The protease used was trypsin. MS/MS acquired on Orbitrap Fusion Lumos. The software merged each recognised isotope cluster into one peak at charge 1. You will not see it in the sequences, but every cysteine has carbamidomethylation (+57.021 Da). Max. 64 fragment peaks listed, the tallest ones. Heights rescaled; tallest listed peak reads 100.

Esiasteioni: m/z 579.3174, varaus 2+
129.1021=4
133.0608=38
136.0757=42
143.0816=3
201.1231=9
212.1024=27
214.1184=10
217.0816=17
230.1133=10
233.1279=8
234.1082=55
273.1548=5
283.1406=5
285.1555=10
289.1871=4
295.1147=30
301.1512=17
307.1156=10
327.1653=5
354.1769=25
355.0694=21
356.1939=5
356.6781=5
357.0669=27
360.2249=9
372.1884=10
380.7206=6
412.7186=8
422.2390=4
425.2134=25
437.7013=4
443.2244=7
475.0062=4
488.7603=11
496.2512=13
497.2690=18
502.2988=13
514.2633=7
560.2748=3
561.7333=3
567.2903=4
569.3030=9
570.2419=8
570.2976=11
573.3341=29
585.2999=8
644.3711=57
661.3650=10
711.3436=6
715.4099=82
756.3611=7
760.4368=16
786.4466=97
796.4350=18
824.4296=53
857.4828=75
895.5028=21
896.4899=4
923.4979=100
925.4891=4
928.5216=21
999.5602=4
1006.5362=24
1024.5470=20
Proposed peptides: {"QTAAALLAENR": "90%"}
Elemental formula: C48H84N16O17; Precursor mass error: +0.2 ppm; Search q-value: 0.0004; Observed mass: 1156.620 Da; Order taken from the database: Q1-T2, L6-R11
Fragment ions:
715.4099  y6
786.4466  y7
857.4828  y8
928.5216  y9
230.1133  b2
301.1512  b3
372.1884  b4
443.2244  b5
585.2999  y5-17
212.1024  b2-18
283.1406  b3-18
354.1769  b4-18
425.2134  b5-18
273.1548  a3
214.1184  int. AAA